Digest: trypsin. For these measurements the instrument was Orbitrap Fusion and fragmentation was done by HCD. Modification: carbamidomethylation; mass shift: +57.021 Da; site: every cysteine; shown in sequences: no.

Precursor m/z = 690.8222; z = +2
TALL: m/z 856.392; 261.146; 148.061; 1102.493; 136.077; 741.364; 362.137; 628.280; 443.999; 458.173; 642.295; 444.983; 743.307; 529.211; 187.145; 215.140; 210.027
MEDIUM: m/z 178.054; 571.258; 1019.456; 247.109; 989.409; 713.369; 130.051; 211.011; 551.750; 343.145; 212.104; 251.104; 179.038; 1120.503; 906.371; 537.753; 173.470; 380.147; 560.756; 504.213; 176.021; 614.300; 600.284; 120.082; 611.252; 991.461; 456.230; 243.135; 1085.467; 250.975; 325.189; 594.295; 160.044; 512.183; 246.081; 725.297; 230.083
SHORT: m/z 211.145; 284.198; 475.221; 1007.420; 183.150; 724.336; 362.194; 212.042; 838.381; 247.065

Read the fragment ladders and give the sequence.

Taking the precursor at m/z 690.8222 with its charge of 2+, we get a neutral mass of 1379.630 Da.

Series: y; read from: C-terminus; start: water plus a proton (19.018):
y1 148.061: +129.043 = E
y2 261.146: +113.085 = L/I
y3 362.194: +101.048 = T
Delta mass, final y ion to intact peptide (MH+): 1018.44 = an unresolved gap

Series: b; read from: N-terminus; start: a proton (1.007):
b2 211.145: +210.138 = perhaps L/I + P (order unknown)
b3 325.189: +114.044 = N
b4 456.230: +131.041 = M
b5 571.258: +115.028 = D
b6 642.295: +71.037 = A
b7 741.364: +99.069 = V
b8 856.392: +115.028 = D
b9 1019.456: +163.064 = Y
b10 1120.503: +101.047 = T
The whole peptide (MH+ - H2O) lies 242.12 above the last b ion, matching perhaps E + L/I, or K + N (order unknown)

Combined: (210.138 Da)NMDAVDYTLE. These steps give only the mass of each gap. Each L may be isoleucine.

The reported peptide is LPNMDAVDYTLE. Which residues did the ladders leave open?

LP weighs 210.137, for the gap of 210.138.
Its calculated mass is 1379.628 Da, and the precursor gives 1379.630.

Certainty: 98%
What each peak is: {"y1+ +E": 148.061, "y2+ +L": 261.146, "y3+ +T": 362.194, "b2+ +LP": 211.145, "b3+ +N": 325.189, "b4+ +M": 456.230, "b5+ +D": 571.258, "b6+ +A": 642.295, "b7+ +V": 741.364, "b8+ +D": 856.392, "b9+ +Y": 1019.456, "b10+ +T": 1120.503, "y1-H2O+": 130.051, "y2-H2O+": 243.135, "b7-NH3+": 724.336, "b8-H2O+": 838.381, "b10-H2O+": 1102.493, "a2+": 183.150, "a6+": 614.300, "a7+": 713.369, "a9+": 991.461, "internal-TL-CO": 187.145, "internal-PN": 212.104, "internal-TL": 215.140, "internal-PNM": 343.145, "internal-DYT-H2O": 362.137, "internal-DYT": 380.147, "internal-PNMD": 458.173, "internal-PNMDA": 529.211, "internal-PNMDAV": 628.280, "Y immonium": 136.077}